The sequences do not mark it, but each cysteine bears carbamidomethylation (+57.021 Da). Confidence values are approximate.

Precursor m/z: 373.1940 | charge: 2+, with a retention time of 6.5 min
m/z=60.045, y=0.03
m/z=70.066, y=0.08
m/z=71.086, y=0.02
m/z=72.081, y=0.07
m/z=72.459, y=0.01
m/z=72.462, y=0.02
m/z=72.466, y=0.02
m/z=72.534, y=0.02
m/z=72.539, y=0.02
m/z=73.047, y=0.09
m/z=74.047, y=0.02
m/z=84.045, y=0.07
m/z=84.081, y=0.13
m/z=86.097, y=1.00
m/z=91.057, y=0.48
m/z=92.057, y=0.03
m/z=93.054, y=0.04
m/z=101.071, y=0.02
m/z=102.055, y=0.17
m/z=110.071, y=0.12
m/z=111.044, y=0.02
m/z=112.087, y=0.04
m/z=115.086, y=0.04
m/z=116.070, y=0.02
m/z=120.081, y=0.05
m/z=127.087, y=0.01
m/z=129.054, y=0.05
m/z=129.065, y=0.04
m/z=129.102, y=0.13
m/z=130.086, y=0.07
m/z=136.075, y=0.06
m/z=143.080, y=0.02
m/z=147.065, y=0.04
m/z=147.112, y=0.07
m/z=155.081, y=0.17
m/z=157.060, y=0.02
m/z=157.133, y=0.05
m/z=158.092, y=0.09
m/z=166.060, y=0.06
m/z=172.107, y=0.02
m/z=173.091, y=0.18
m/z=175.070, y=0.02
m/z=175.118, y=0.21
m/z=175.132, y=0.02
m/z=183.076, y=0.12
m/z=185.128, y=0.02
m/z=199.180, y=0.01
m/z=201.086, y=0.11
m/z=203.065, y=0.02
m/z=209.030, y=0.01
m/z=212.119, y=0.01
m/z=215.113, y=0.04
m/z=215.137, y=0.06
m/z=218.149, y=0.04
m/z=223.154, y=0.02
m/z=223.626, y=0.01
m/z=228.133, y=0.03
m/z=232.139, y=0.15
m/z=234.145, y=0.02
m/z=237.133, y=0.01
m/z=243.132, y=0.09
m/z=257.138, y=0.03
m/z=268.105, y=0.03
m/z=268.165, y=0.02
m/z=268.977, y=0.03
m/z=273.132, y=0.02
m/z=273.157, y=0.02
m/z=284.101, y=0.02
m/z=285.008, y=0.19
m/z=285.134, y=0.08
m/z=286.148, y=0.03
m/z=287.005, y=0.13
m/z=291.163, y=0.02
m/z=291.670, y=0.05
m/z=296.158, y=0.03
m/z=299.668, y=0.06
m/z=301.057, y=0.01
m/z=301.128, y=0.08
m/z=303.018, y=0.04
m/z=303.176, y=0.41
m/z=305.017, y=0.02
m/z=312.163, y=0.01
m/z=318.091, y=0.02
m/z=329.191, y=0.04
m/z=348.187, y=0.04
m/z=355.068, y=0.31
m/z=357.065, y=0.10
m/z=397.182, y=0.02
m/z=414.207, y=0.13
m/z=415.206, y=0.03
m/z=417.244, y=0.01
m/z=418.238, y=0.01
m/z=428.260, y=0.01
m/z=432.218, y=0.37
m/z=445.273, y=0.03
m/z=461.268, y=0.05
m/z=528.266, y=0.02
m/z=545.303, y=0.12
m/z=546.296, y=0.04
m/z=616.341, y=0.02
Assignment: EALEAGR
Confidence: 0.99
Theoretical neutral mass: 744.3766 Da | Share of listed intensity explained: 49% | Cleavages seen: 6 of 6 | Order taken from the database: none
Peak identities: 175.118 (y1) | 232.139 (y2) | 303.176 (y3) | 432.218 (y4) | 545.303 (y5) | 273.157 (y5++) | 616.341 (y6) | 201.086 (b2) | 158.092 (y1-NH3) | 215.113 (y2-NH3) | 286.148 (y3-NH3) | 414.207 (y4-H2O) | 299.668 (y6-H2O++) | 183.076 (b2-H2O) | 296.158 (b3-H2O) | 102.055 (a1) | 173.091 (a2) | 101.071 (internal AG-CO) | 129.065 (internal AG) | 157.133 (internal AL-CO) | 185.128 (internal AL) | 215.137 (internal LE-CO) | 243.132 (internal LE) | 84.045 (Imm-E-H2O) | 86.097 (Imm-L/I) | 112.087 (Imm-R-NH3)

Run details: Material from Nitrospira moscoviensis was analysed. The sample: run type: fraction series; strain: M-1; genome: NZ_CP011801.1; material: cells; medium: NOB mineral salts medium with nitrite; setting: membrane bioreactor, steady state; extract: soluble protein fraction, high pH reversed-phase fractionated; fraction: high pH fraction 8. Digestion enzyme: trypsin. Data were collected on Q Exactive.